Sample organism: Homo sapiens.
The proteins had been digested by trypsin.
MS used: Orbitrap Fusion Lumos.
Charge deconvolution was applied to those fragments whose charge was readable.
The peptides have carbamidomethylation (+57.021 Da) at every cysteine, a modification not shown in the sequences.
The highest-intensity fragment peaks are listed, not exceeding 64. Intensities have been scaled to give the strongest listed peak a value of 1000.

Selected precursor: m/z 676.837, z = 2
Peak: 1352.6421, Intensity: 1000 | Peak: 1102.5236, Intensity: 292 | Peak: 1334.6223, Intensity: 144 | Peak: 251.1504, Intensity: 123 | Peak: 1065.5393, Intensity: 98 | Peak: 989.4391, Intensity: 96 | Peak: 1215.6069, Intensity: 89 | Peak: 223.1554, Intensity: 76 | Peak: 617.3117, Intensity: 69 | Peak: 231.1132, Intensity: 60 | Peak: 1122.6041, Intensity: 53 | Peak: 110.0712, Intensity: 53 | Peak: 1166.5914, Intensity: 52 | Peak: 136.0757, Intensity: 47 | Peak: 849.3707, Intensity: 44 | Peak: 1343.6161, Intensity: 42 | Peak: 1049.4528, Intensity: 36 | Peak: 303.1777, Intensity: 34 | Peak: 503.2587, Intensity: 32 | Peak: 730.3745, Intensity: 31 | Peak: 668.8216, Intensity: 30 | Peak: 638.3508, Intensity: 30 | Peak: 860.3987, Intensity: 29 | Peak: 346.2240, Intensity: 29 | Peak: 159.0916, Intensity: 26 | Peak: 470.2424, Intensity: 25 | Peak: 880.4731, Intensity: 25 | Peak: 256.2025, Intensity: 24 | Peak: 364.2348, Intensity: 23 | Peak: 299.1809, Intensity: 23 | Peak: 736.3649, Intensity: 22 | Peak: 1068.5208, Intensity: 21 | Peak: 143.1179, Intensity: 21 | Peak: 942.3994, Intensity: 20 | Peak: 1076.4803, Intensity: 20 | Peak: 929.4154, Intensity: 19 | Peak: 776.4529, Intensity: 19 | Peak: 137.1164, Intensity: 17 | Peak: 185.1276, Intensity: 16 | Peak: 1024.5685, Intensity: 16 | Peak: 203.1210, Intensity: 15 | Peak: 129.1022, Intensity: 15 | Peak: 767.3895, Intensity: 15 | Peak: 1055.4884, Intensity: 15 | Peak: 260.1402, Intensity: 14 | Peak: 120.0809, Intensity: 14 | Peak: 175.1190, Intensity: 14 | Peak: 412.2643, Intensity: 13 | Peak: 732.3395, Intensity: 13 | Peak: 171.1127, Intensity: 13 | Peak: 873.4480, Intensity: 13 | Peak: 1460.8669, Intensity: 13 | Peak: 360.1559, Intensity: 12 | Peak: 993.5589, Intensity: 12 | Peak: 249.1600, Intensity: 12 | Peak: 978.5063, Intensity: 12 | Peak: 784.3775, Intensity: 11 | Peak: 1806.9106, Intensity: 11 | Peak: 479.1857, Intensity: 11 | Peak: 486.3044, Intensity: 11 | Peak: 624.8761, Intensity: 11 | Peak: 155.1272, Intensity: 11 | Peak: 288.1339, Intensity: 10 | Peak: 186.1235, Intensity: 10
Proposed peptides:
* HLIEQDFPGMR(+10) | 99%
PTMs: a heavy SILAC label on R11
Molecular formula: C53[13C]6H91N13[15N]4O17S
Bond coverage: 8 of 10
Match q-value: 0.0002
Taxon: Homo sapiens
Precursor neutral mass: 1351.659 Da
Residues the ladder does not order: P8-M10
Annotation: {"y1": 185.13, "y4": 470.24, "y5": 617.31, "y6": 732.34, "y7": 860.40, "y8": 989.44, "y9": 1102.52, "y10": 1215.61, "b2": 251.15, "b3": 364.23, "b6": 736.36, "b3-H2O": 346.22, "a2": 223.16, "internal DFP": 360.16, "imm(H)": 110.07, "imm(F)": 120.08}